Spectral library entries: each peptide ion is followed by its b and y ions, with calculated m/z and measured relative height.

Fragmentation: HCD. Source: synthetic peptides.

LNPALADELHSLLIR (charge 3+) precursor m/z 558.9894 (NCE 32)
    175.1190/12 y1
    228.1343/44 b2
    288.2030/6 y2
    369.7347/17 y6(2+)
    396.2242/2 b4
    401.2871/7 y3
    426.2767/10 y7(2+)
    490.7980/8 y8(2+)
    514.3712/9 y4
    548.3115/20 y9(2+)
    583.8300/47 y10(2+)
    601.4032/42 y5
    640.3721/78 y11(2+)
    675.8906/52 y12(2+)
    724.4170/100 y13(2+)
    738.4621/43 y6
    781.4385/3 y14(2+)
    851.5461/16 y7
    980.5887/13 y8
    1095.6157/22 y9
    1166.6528/22 y10
    1279.7368/9 y11
    1350.7739/3 y12

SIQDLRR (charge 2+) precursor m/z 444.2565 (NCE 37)
    175.1190/100 y1
    201.1234/22 b2
    280.1692/7 y4(2+)
    329.1819/4 b3
    331.2201/4 y2
    344.1985/26 y5(2+)
    400.7405/19 y6(2+)
    557.2930/1 b5
    559.3311/10 y4
    687.3896/11 y5
    713.3940/7 b6

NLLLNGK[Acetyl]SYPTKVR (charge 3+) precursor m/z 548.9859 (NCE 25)
    175.1190/1 y1
    228.1343/15 b2
    341.2183/11 b3
    539.3062/7 y9(2+)
    596.3276/24 y10(2+)
    600.3828/5 y5
    652.8697/58 y11(2+)
    709.4117/100 y12(2+)
    763.4461/2 y6
    765.9537/3 y13(2+)
    850.4781/4 y7
    1077.6051/1 y9

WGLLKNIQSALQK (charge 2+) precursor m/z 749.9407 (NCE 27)
    147.1128/24 y1
    244.1080/41 b2
    275.1714/36 y2
    357.1921/81 b3
    388.2554/21 y3
    459.2926/13 y4
    470.2762/32 b4
    515.3062/10 y9(2+)
    520.7980/5 b9(2+)
    546.3246/30 y5
    556.3166/13 b10(2+)
    571.8482/32 y10(2+)
    598.3712/14 b5
    612.8586/8 b11(2+)
    628.3903/27 y11(2+)
    656.9010/40 y12(2+)
    674.3832/33 y6
    676.8879/16 b12(2+)
    712.4141/14 b6
    787.4672/29 y7
    825.4981/21 b7
    901.5101/100 y8
    953.5567/17 b8
    1029.6051/73 y9
    1040.5887/8 b9
    1111.6259/22 b10
    1142.6892/27 y10
    1224.7100/40 b11
    1312.7947/3 y12
    1352.7686/13 b12

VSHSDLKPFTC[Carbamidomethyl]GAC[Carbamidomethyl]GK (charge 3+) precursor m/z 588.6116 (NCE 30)
    147.1128/25 y1
    187.1077/18 b2
    204.1343/14 y2
    324.1666/21 b3
    364.1649/7 y3
    411.1987/14 b4
    492.2235/18 y5
    499.2151/89 y9(2+)
    506.2665/14 b9(2+)
    526.2256/29 b5
    556.7904/4 b10(2+)
    563.2626/18 y10(2+)
    619.8046/25 y11(2+)
    639.3097/29 b6
    652.2542/29 y6
    677.3181/14 y12(2+)
    720.8342/93 y13(2+)
    753.3018/57 y7
    767.4046/14 b7
    789.3636/32 y14(2+)
    832.8796/18 y15(2+)
    900.3702/25 y8
    997.4230/100 y9

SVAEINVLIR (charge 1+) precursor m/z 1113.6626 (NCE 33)
    175.1190/100 y1
    288.2030/12 y2
    387.1874/44 b4
    500.2715/21 b5
    614.3144/27 b6
    713.3828/54 b7
    727.4825/75 y6
    826.4669/24 b8

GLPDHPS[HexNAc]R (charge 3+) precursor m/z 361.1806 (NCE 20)
    171.1128/22 b2
    407.6881/4 y5(2+)
    456.2145/100 y6(2+)
    562.2831/11 y3
    699.3420/3 y4
    814.3690/1 y5

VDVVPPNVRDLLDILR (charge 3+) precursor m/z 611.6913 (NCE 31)
    175.1190/2 y1
    215.1026/11 b2
    314.1711/19 b3
    401.2871/8 y3
    413.2395/2 b4
    662.3908/7 y11(2+)
    710.9172/100 y12(2+)
    742.4822/1 y6
    760.4514/24 y13(2+)
    809.9856/19 y14(2+)
    867.4991/12 y15(2+)

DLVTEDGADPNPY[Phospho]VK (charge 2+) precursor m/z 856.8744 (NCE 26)
    147.1128/6 y1
    229.1183/66 b2
    246.1812/6 y2
    328.1867/29 b3
    429.2344/24 b4
    586.2637/66 y4
    693.2847/10 y12(2+)
    797.3593/100 y6
    912.3863/35 y7
    916.3894/10 b9
    1040.4448/40 y9
    1127.4851/22 b11
    1155.4718/46 y10
    1284.5144/10 y11
    1385.5620/48 y12

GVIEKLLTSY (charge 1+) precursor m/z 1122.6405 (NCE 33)
    157.0972/5 b2
    269.1132/1 y2
    270.1812/42 b3
    399.2238/39 b4
    527.3188/17 b5
    640.4028/100 b6
    724.4240/11 y6
    753.4869/34 b7
    853.4666/4 y7
    854.5346/11 b8
    941.5666/5 b9
    966.5506/1 y8

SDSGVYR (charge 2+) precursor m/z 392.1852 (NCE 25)
    175.1190/10 y1
    203.0663/35 b2
    290.0983/3 b3
    291.1557/2 y5(2+)
    338.1823/20 y2
    437.2507/13 y3
    494.2722/36 y4
    581.3042/100 y5
    696.3311/13 y6